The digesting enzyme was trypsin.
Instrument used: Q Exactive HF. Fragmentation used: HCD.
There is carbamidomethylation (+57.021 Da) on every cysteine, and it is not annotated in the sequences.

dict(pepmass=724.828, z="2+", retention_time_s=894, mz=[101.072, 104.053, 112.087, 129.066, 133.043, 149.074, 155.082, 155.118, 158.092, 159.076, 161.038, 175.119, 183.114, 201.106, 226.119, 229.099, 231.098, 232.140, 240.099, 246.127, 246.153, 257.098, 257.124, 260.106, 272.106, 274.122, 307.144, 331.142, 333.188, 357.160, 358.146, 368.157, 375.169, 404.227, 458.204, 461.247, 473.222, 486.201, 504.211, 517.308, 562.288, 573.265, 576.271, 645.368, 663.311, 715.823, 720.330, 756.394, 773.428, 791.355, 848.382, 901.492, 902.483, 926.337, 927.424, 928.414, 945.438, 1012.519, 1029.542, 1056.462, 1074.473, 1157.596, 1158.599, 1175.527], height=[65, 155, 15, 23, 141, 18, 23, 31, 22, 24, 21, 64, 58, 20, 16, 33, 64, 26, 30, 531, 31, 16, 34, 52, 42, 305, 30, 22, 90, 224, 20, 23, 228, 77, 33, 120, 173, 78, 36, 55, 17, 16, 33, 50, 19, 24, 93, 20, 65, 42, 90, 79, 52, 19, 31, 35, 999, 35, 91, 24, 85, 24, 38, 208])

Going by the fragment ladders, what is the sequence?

With m/z 724.828 and charge 2+, the precursor has a neutral mass of 1447.641 Da.

For the y series, read from the C-terminus and start from water plus a proton (19.018):
y1 175.119: +156.101 = R
y2 232.140: +57.021 = G
y? 461.247: +229.107 = a gap, perhaps Q + T
y? 576.271: +115.024 = D
y? 663.311: +87.040 = S
y? 720.330: +57.019 = G
y? 791.355: +71.025 = A
y? 848.382: +57.027 = G
y? 945.438: +97.056 = P
y? 1074.473: +129.035 = E
y? 1175.527: +101.054 = T
Step from the last y ion to MH+: 273.12 = a gap, perhaps C(+57.02) + L/I, or S + W

b series, reading in from the N-terminus, initial value a proton (1.007):
b2 274.122: +273.115 = a gap, perhaps C(+57.02) + L/I, or S + W
b3 375.169: +101.047 = T
b4 504.211: +129.042 = E

So far the sequence reads (273.115 Da)TEPGAGSD(229.107 Da)GR, with masses in place of the unread parts.

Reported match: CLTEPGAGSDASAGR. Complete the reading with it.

The gap of 273.115 is C[Carbamidomethyl]L, calculated 273.115.
The gap of 229.107 is ASA, calculated 229.106.
The whole peptide comes to 1447.636 Da, against 1447.641 measured.

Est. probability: 0.99
Fragment matches: 175.119 (y1), 232.140 (y2), 461.247 (y5), 576.271 (y6), 663.311 (y7), 720.330 (y8), 791.355 (y9), 848.382 (y10), 945.438 (y11), 473.222 (y11^2+), 1074.473 (y12), 1175.527 (y13), 274.122 (b2), 375.169 (b3), 504.211 (b4), 158.092 (y1-NH3), 927.424 (y11-H2O), 928.414 (y11-NH3), 1056.462 (y12-H2O), 357.160 (b3-H2O), 486.201 (b4-H2O), 133.043 (a1), 246.127 (a2), 715.823 (parent-H2O^2+), 101.072 (internal GA-CO), 129.066 (internal GA), 155.082 (internal PG), 159.076 (internal AS), 226.119 (internal PGA), 231.098 (internal TE), 112.087 (Imm-R-NH3)